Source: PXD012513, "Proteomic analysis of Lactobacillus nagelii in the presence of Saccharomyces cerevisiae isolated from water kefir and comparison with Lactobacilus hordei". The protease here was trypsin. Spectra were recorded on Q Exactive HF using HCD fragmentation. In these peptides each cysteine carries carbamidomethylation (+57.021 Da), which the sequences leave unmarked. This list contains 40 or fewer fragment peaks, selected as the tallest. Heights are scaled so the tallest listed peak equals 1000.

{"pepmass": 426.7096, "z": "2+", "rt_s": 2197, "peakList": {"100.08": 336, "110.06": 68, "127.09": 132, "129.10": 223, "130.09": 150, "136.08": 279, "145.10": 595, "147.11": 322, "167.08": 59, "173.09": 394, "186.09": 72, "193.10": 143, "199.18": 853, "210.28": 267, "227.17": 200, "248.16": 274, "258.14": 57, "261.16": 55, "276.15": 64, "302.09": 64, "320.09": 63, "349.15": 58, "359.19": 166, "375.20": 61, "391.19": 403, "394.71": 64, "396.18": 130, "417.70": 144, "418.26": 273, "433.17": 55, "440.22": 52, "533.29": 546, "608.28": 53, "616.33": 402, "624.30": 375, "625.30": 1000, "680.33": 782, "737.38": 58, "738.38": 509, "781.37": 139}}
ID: ATM(+15.99)DGLTK [99%]
Mods: oxidation on M3
Chemical formula: C34H61N9O14S
Calculated mass: 851.4059 Da
Precursor mass error: -1.4 ppm
Matched intensity: 50%
Backbone bonds with an ion: 6 of 7
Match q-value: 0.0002
Species: Liquorilactobacillus hordei
Order taken from the database: G5-L6
Fragment annotation: y1 147.11; y2 248.16; y4 418.26; y5 533.29; y6 680.33; y7 781.37; y7++ 391.19; b2 173.09; y1-H2O 129.10; y1-NH3 130.09; y5-H2O++ 258.14; y6-CH4SO 616.33; y7-CH4SO++ 359.19; a2 145.10; precursor-CH4SO++ 394.71; precursor-H2O++ 417.70; int(M(+15.99)DG) 320.09